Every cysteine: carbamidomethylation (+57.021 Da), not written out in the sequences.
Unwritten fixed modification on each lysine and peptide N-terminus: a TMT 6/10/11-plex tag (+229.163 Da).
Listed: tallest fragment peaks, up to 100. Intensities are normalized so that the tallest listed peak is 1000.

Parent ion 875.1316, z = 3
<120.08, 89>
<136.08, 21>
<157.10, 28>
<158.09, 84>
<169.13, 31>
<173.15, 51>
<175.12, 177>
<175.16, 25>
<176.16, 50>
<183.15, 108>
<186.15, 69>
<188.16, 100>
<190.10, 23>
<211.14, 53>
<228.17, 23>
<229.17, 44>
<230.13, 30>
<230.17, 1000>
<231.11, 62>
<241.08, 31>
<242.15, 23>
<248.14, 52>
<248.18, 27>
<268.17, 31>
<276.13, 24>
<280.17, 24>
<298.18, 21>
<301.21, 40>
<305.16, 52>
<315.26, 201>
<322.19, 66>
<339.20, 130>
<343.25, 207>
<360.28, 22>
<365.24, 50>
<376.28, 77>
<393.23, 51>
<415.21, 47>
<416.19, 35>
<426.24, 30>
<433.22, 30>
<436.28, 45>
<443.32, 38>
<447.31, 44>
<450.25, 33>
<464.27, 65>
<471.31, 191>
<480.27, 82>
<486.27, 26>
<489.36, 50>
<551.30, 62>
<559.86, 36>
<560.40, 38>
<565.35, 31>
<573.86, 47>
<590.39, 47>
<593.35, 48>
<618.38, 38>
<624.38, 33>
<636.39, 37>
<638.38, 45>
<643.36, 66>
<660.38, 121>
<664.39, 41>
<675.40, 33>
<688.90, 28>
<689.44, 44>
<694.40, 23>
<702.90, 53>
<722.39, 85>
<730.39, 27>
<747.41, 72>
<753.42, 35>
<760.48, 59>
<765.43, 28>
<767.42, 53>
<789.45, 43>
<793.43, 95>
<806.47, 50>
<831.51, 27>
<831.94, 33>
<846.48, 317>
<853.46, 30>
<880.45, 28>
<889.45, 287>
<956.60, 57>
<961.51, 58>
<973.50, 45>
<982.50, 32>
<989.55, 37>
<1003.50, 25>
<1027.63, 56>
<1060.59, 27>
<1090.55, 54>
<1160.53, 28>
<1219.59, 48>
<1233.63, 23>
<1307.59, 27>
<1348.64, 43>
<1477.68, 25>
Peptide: IQFGNKEEEEDVSPLQFR [99%]
Modifications: only the fixed ones
Chemical formula: C111[13C]8H185N27[15N]2O37
Precursor mass error: +1.3 ppm
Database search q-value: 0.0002
Source protein: Elongator complex protein 1 (Elp1, Q8VHU4)
Residues: 486-503
Species: Rattus norvegicus
Stretches of unproven order: P14-L15
Fragment annotation: 175.12 (y1 +R), 322.19 (y2 +F), 450.25 (y3 +Q), 660.38 (y5 +PL), 747.41 (y6 +S), 846.48 (y7 +V), 961.51 (y8 +D), 1090.55 (y9 +E), 1219.59 (y10 +E), 1348.64 (y11 +E), 1477.68 (y12 +E), 1003.50 (y15^2+ +GNK), 343.25 (b1 +I), 471.31 (b2 +Q), 618.38 (b3 +F), 675.40 (b4 +G), 789.45 (b5 +N), 573.86 (b6^2+ +K), 638.38 (b7^2+ +E), 702.90 (b8^2+ +E), 767.42 (b9^2+ +E), 831.94 (b10^2+ +E), 889.45 (b11^2+ +D), 982.50 (b13^2+ +VS), 158.09 (y1-NH3), 305.16 (y2-NH3), 433.22 (y3-NH3), 643.36 (y5-NH3), 730.39 (y6-NH3), 880.45 (b11-H2O^2+), 973.50 (b13-H2O^2+), 315.26 (a1), 443.32 (a2), 590.39 (a3), 183.15 (int(PL-CO)), 211.14 (int(PL)), 242.15 (int(LQ)), 248.14 (int(QF-CO)), 276.13 (int(QF)), 280.17 (int(SPL-H2O)), 298.18 (int(SPL)), 339.20 (int(PLQ)), 426.24 (int(SPLQ)), 486.27 (int(PLQF)), 120.08 (imm. F), 230.17 (cleaved tag)

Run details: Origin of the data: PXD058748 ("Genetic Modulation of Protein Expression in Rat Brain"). The sample derives from Rattus norvegicus. Sample details: material: whole brain. The digest was prepared with trypsin. Instrument: Orbitrap Fusion, HCD.